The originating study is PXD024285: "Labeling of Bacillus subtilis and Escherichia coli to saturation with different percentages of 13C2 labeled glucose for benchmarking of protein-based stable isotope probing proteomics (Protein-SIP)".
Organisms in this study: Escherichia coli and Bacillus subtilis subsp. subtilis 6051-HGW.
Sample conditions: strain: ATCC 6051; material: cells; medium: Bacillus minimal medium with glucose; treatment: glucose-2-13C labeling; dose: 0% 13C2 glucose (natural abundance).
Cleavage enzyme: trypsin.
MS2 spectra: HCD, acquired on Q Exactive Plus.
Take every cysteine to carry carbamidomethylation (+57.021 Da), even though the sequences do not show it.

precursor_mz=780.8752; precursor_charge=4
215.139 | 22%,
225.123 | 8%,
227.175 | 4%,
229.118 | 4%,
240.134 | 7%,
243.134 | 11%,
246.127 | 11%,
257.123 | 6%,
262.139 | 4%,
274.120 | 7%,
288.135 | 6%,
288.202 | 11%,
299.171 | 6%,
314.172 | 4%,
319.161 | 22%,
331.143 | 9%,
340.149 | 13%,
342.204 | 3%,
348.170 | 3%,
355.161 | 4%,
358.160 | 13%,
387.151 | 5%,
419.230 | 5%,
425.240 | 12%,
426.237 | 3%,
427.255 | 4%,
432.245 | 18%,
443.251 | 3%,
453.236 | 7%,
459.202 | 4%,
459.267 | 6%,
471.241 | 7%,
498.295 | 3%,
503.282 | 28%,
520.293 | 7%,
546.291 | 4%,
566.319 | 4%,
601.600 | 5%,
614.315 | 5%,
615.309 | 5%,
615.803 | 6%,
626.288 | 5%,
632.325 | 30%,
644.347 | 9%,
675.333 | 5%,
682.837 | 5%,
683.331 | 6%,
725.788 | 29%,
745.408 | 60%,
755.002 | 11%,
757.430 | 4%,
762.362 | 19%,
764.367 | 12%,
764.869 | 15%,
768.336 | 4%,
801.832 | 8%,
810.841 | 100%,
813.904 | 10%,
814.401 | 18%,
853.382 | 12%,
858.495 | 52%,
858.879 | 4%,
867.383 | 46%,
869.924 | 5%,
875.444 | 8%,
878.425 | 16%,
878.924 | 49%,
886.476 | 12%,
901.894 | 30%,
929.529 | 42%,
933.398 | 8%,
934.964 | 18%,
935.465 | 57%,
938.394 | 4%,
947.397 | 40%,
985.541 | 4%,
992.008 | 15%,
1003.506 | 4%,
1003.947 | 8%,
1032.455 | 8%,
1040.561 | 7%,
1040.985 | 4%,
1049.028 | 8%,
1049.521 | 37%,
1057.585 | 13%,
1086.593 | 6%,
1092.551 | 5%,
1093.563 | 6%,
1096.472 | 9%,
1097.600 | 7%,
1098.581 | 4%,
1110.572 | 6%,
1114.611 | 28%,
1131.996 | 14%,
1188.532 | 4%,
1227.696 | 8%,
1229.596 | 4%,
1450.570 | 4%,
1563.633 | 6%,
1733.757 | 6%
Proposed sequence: GDVDIDDHHTTEDIGICLGQALLEALGDK
Probability: 0.99
Calculated mass: 3119.4717 Da
Mass error: -0.0 ppm
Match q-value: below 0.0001
Protein: Imidazoleglycerol-phosphate dehydratase (hisB, O34683)
Position in protein: 57-85
Measured neutral mass: 3119.472 Da
Assigned peaks: internal LE-28 at 215.139, internal LE-18 at 225.123, internal LL at 227.175, internal DI at 229.118, internal LE at 243.134, internal IC-28 at 246.127, internal GQA at 257.123, y2 at 262.139, internal IC at 274.120, internal LGQ at 299.171, internal LEA at 314.172, y3 at 319.161, internal GIC at 331.143, internal EDI-18 at 340.149, internal EDI at 358.160, b4 at 387.151, internal ALLE at 427.255, y4 at 432.245, internal CLGQ at 459.202, y5 at 503.282, y10-18^2+ at 520.293, y6-18 at 614.315, y6 at 632.325, b13^2+ at 725.788, y7 at 745.408, b21^3+ at 755.002, b15-18^2+ at 801.832, b15^2+ at 810.841, y8 at 858.495, b16^2+ at 867.383, y9 at 929.529, b17-18^2+ at 938.394, b17^2+ at 947.397, b18^2+ at 1003.947, b19^2+ at 1032.455, y10-17 at 1040.561, y10 at 1057.585, b20^2+ at 1096.472, y11 at 1114.611, b21^2+ at 1131.996, b22^2+ at 1188.532, y12 at 1227.696, b13 at 1450.570, b16 at 1733.757
Probably co-isolated: GTFIIDPDGVIQTVEINAGGIGR, charge 3, m/z 781.42; its peaks: b4 at 419.230, y5 at 459.267, y7 at 644.347, y8 at 757.430, y9 at 886.476, y10 at 985.541, y11 at 1086.593